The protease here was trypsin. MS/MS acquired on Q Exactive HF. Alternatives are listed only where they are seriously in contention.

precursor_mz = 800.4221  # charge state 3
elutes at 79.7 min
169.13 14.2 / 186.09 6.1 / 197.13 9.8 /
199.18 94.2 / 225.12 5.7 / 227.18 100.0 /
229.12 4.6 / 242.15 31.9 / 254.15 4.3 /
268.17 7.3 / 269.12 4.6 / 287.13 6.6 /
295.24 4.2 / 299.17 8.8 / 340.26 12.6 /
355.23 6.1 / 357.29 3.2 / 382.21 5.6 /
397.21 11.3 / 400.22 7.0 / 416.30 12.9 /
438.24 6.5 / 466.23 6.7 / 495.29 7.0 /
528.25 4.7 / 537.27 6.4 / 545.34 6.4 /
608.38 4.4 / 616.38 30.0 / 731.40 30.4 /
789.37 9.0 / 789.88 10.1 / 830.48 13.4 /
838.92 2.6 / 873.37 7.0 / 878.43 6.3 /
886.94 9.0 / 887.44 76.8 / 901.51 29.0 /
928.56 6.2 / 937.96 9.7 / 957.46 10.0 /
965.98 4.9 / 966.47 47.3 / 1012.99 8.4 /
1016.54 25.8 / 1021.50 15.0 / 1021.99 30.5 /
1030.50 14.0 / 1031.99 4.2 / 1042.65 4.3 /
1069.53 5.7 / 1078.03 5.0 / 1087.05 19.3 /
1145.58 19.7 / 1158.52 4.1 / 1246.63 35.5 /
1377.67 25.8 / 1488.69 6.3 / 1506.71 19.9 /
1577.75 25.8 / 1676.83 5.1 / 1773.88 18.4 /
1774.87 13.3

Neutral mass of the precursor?
Result 2398.244 Da; calc: (m/z − 1.00728) × 3.

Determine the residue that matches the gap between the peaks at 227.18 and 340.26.
The match is leucine or isoleucine (L/I): gap 113.08, residue mass 113.08.

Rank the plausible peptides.
- ILLQGTPVAQ[+0.9840]MTEDAVDAERLK	99%

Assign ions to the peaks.
169.13 internal PV-CO | 186.09 internal QG | 197.13 internal PV | 199.18 a2 | 227.18 b2 | 242.15 internal LQ | 268.17 internal PVA | 269.12 internal QGT-H2O | 287.13 internal QGT | 299.17 internal LQG | 340.26 b3 | 355.23 internal LLQ | 397.21 internal PVAQ[+0.9840] | 400.22 internal LQGT | 416.30 y3 | 545.34 y4 | 608.38 b6-H2O | 616.38 y5 | 731.40 y6 | 789.37 y14++ | 789.88 y14++ isotope | 830.48 y7 | 838.92 y15++ | 878.43 y16-H2O++ | 887.44 y16++ | 901.51 y8 | 937.96 y17++ | 957.46 y18-H2O++ | 966.47 y18++ | 1016.54 y9 | 1021.50 y19-H2O++ | 1021.99 y19-NH3++ | 1030.50 y19++ | 1078.03 y20-H2O++ | 1087.05 y20++ | 1145.58 y10 | 1246.63 y11 | 1377.67 y12 | 1488.69 y13-H2O | 1506.71 y13 | 1577.75 y14 | 1676.83 y15 | 1773.88 y16

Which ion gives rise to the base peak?
The annotation at m/z 227.18 is b2, which stands for the first 2 residues (IL), charge 1+.

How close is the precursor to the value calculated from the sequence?
Compared with the calculated m/z (800.4211), the error amounts to +1.3 ppm.

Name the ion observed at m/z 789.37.
At m/z 789.37: y14++, corresponding to the last 14 residues (AQMTEDAVDAERLK), charge 2+.

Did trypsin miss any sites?
1; cleavage was missed after R20.